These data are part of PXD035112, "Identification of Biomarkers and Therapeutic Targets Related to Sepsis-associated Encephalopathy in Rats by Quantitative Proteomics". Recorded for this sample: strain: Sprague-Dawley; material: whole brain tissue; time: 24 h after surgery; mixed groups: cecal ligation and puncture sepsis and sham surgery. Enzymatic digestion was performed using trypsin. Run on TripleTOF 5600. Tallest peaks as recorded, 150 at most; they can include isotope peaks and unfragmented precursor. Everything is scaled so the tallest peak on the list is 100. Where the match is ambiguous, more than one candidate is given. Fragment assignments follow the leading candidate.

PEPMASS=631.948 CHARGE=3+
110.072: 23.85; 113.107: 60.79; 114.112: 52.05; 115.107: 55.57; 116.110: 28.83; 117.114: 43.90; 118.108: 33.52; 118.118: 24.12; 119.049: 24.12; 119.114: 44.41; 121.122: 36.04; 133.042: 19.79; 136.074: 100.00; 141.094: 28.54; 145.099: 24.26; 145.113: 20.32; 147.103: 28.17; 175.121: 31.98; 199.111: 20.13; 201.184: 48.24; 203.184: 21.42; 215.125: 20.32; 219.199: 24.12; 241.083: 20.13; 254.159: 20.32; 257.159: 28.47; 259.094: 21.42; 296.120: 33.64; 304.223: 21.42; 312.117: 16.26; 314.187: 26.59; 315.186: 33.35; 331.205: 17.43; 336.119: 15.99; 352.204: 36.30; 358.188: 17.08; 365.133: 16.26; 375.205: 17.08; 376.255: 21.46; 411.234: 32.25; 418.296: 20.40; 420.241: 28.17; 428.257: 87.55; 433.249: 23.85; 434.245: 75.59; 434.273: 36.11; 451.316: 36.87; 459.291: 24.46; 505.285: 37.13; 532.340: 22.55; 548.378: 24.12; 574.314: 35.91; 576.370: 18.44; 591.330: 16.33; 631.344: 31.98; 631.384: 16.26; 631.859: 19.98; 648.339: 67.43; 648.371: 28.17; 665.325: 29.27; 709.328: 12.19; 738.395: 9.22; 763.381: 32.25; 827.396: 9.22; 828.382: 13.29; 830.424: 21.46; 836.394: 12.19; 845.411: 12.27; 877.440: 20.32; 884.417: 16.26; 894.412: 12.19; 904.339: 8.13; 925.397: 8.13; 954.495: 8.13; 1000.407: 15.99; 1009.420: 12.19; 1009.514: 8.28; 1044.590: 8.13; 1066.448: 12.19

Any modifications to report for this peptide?
Yes, specifically an iTRAQ 8-plex tag on the N-terminus and carbamidomethylation on C3.

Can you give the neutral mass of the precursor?
Using (m/z − 1.00728) × 3, the mass is 1892.822 Da.

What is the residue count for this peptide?
Number of residues: 14.

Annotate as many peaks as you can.
175.121 y1 +R, 331.205 y3 +GV, 428.257 y4 +P, 591.330 y5 +Y, 648.339 y6 +G, 763.381 y7 +D, 894.412 y8 +M, 1009.420 y9 +D, 1066.448 y10 +G, 434.245 b1 +[iTRAQ8plex]-E, 505.285 b2 +A, 665.325 b3 +C[Carbamidomethyl], 828.382 b4 +Y, 257.159 y2-NH3, 314.187 y3-NH3, 411.234 y4-NH3, 336.119 YGD internal, 133.042 imm C(cam), 136.074 imm Y, 113.107 reporter ion, 114.112 reporter ion, 115.107 reporter ion, 116.110 reporter ion, 117.114 reporter ion, 118.108 reporter ion, 118.118 reporter ion, 119.114 reporter ion, 121.122 reporter ion

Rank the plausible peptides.
#1 [iTRAQ8plex]-EAC[Carbamidomethyl]YGDMDGYPGVR (prob. 99%)

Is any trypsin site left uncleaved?
No site was missed.

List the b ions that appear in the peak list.
b1, b2, b3 and b4.

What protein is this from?
Brevican core protein (Bcan, P55068), residues 221 to 234.